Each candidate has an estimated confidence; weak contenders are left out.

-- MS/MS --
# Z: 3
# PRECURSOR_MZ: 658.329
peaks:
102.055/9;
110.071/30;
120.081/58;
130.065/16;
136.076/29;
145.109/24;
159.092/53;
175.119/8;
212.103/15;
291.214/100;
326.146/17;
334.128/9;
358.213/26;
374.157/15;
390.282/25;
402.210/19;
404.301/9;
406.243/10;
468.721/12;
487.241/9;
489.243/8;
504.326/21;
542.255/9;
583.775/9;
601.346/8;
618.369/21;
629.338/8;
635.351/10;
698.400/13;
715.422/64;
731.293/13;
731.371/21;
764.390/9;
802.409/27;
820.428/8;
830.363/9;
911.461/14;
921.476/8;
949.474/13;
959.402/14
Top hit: no confident match
Measured neutral mass: 1971.965 Da

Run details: The sample is from Mus musculus. Sample details: material: sperm; itraq mix: Cmtm4 knockout and wild type. The protease used was trypsin. Spectrometer: Q Exactive.